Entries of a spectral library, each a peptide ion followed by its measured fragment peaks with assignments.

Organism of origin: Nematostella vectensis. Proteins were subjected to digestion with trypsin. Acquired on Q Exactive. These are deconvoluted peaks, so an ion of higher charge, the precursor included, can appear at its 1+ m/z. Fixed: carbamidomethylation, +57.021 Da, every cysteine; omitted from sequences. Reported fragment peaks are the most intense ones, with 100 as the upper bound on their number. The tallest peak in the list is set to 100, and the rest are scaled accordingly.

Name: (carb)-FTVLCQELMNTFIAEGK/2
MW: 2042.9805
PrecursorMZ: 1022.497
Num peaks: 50
147.113 7 y1
155.117 3
163.087 8 a1
186.124 4 y2-H2O
191.081 13 b1
201.124 4 int. TV
204.134 57 y2
231.114 8 int. TF-H2O
241.083 3
249.124 4 int. TF
258.108 6 int. QE
274.119 80 b2-H2O
277.597 3
289.096 5 int. CQ
292.129 50 b2
315.166 19 y3-H2O
330.183 5
333.177 20 y3
345.193 7
373.187 95 b3-H2O
391.198 100 b3
402.180 6 int. LCQ
404.214 87 y4
418.137 19 int. CQE
432.922 4
504.283 40 b4
517.298 30 y5
531.224 20 int. LCQE
607.509 3
664.374 11 y6
731.344 7
757.345 4
765.414 7 y7
792.368 5 b6
879.458 44 y8
921.416 46 b7
923.404 4
1010.499 45 y9
1123.579 33 y10
1125.603 5
1229.927 4
1252.623 28 y11
1362.647 5
1363.672 8
1364.645 5
1380.675 16 y12
1523.679 8 y13-NH3
1540.698 47 y13
1542.731 5
1653.791 26 y14
Confidence in the match: highly likely, 90%